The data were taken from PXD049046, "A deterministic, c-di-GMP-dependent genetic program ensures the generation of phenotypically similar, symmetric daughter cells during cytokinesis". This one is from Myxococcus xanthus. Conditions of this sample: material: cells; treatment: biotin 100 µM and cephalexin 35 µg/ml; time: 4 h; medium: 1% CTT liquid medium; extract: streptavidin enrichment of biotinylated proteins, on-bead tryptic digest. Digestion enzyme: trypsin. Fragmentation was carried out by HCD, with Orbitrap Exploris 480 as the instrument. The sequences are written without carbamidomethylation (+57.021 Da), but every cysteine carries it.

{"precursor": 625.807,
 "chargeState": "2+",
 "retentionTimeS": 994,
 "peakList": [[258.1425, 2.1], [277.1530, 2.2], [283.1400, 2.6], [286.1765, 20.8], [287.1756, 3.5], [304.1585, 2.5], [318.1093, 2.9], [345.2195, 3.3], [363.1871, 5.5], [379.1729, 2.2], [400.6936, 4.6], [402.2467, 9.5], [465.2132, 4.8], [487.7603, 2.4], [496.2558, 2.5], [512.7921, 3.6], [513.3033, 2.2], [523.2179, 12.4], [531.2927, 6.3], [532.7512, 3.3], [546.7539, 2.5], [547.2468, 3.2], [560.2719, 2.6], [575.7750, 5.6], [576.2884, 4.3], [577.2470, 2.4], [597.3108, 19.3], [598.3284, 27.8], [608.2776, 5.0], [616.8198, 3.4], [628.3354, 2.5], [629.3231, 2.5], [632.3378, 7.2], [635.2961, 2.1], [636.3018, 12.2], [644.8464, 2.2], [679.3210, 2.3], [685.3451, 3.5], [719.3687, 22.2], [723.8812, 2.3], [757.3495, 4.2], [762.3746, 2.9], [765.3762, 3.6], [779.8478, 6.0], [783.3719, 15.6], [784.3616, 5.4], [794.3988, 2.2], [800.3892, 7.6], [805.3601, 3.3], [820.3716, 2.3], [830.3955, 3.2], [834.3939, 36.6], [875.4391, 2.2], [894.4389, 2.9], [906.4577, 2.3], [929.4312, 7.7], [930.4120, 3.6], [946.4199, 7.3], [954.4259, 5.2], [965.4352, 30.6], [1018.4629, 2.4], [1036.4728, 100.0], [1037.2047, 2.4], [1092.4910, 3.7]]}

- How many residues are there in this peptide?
  12 residues in total.

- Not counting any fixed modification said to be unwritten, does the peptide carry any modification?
  No, there is none to report.

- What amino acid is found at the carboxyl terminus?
  It is arginine (R).

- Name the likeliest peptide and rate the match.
    TIAMDSTEGLGR (99%)

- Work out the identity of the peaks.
  y10: 1036.4728
y8: 834.3939
y9: 965.4352
y7: 719.3687
b3: 286.1765
y4: 402.2467
y6: 632.3378
y5: 531.2927
internal-AMD: 318.1093
y10-H2O: 1018.4629
Apparently also in the isolation window: RKVEDGDEYFICSEK, 3+, precursor 625.62. Ions: y3 363.1871, y4 523.2179, y5 636.3018, y6 783.3719, b7 800.3892, b8 929.4312, b9 1092.4910